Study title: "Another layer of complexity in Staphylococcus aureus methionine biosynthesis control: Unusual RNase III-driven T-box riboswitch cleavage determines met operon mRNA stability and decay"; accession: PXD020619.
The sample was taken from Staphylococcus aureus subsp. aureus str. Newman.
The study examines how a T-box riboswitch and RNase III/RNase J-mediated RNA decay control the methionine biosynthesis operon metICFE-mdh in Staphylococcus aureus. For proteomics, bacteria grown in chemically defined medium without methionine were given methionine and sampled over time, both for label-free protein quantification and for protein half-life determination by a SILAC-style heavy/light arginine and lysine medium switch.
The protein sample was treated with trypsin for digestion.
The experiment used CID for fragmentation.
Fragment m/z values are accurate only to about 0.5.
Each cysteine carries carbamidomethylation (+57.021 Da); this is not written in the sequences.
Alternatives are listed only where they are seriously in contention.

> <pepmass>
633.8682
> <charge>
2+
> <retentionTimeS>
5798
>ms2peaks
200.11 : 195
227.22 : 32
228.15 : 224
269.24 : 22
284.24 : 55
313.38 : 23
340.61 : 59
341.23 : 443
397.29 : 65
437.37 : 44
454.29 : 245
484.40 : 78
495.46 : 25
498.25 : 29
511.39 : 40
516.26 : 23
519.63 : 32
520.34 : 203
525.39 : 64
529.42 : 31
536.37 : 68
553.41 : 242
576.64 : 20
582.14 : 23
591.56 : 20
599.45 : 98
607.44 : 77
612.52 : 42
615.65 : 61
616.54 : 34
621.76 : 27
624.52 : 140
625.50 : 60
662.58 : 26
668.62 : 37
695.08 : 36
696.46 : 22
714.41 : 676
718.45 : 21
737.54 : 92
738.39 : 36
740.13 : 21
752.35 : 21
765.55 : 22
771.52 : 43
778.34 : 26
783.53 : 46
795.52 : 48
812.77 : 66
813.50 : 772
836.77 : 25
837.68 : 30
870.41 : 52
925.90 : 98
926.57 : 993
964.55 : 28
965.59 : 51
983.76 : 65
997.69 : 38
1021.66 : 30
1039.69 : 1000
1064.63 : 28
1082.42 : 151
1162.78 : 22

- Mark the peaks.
  200.11,a(2)
228.15,b(2)
284.24,y(2)
313.38,a(3)
341.23,b(3)
397.29,y(3)
437.37,b(4)-NH3
454.29,b(4)
484.40,y(4)
520.34,y(9)++
525.39,a(5)
536.37,b(5)-NH3
553.41,b(5)
599.45,y(5)
696.46,y(6)-H2O
714.41,y(6)
765.55,b(7)-H2O
783.53,b(7)
795.52,y(7)-H2O
813.50,y(7)
870.41,b(8)
926.57,y(8)
965.59,b(9)-H2O
1021.66,y(9)-H2O
1039.69,y(9)
1064.63,b(10)-H2O

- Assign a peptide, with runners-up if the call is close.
  NIILVDDSIVR[+10.0083]
Posterior probability: 99%

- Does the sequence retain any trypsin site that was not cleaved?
  Missed sites: 0.

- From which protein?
  Amidophosphoribosyltransferase (purF, P65831), residues 351 to 361.

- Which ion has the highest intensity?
  You are looking at y(9) at m/z 1039.69, which corresponds to the last 9 residues (ILVDDSIVR), charge 1+.

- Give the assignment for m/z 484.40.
  Peak m/z 484.40 -> y(4): the last 4 residues (SIVR), charge 1+.